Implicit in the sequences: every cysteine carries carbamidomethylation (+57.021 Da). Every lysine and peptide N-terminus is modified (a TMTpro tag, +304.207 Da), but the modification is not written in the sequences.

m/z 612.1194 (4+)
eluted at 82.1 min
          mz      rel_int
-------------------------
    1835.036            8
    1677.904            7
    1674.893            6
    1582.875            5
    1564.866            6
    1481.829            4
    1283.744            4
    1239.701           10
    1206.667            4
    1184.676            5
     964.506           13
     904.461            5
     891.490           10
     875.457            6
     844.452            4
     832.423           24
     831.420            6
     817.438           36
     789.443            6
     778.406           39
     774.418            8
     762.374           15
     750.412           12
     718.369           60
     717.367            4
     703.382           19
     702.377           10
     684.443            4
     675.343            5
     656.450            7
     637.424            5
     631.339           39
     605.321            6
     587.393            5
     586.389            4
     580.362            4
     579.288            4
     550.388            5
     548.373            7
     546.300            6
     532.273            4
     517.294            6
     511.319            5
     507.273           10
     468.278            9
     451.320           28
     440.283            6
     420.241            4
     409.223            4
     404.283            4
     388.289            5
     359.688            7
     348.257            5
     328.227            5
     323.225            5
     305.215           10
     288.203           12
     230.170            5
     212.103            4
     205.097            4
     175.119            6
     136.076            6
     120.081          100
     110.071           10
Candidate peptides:
* NCIDKIETIISVK | probable, 90%
Formula: C90[13C]21H192N20[15N]6O31S
Calculated mass: 2444.4494 Da
Precursor error: -0.4 ppm
Bonds covered: 7 of 12
Residues whose order the peaks leave open: N1-C2, I3-K5, I6-E7
Identified fragments: 305.215 is cleaved tag; 451.320 is y1; 550.388 is y2; 579.288 is b2; 637.424 is y3; 675.343 is b3-NH3; 1239.701 is b5; 1481.829 is b7; 1564.866 is b8-H2O; 1582.875 is b8

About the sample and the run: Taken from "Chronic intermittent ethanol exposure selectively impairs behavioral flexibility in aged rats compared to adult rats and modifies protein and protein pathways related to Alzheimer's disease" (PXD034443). The sample was taken from Rattus norvegicus. Sample conditions: material: hippocampus; time: aged (70 weeks old at start); tmt mix: ethanol gavage and water gavage rats; fraction: 12. For digestion, trypsin was used. Data acquired on Q Exactive HF.